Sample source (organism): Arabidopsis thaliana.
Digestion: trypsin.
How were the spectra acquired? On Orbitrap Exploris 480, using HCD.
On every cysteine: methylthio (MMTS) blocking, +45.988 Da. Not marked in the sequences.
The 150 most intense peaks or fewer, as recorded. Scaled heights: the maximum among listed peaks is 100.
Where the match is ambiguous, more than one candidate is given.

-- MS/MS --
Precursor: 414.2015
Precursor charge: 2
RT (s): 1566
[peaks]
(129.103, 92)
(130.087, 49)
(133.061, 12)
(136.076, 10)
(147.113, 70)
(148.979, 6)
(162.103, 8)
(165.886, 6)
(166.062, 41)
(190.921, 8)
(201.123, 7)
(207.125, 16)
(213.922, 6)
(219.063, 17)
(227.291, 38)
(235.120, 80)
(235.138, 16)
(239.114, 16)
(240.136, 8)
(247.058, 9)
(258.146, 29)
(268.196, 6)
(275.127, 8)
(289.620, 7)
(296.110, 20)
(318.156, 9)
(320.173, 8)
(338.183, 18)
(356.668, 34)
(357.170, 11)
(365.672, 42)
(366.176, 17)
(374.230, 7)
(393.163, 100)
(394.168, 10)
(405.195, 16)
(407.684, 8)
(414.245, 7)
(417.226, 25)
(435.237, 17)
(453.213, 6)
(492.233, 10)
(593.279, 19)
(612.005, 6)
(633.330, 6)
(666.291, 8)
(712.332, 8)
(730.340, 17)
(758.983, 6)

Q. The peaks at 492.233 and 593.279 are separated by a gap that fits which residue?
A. The interval measures 101.046 and matches threonine (T), residue mass 101.048.

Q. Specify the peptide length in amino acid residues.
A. Length: 7 residues.

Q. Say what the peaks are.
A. {"147.11": "y1", "296.11": "y2", "393.16": "y3", "492.23": "y4", "593.28": "y5", "730.34": "y6", "365.67": "y6²⁺", "235.12": "b2", "435.24": "b4", "129.10": "y1-H2O", "130.09": "y1-NH3", "712.33": "y6-H2O", "356.67": "y6-H2O²⁺", "318.16": "b3-H2O", "417.23": "b4-H2O", "207.13": "a2", "405.20": "parent-H2O²⁺", "201.12": "internal TV", "219.06": "internal PC-CO", "239.11": "internal HT", "247.06": "internal PC", "320.17": "internal HTV-H2O", "338.18": "internal HTV", "357.17": "y6-H2O²⁺ M+1", "366.18": "y6²⁺ M+1", "394.17": "y3 M+1"}

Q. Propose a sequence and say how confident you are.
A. PHTVPCK (strong)

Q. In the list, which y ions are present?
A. y1, y2, y3, y4, y5 and y6.

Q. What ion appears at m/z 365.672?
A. Ion y6²⁺ is the peak at m/z 365.672: the last 6 residues (HTVPCK), charge 2+.

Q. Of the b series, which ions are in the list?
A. b2 and b4.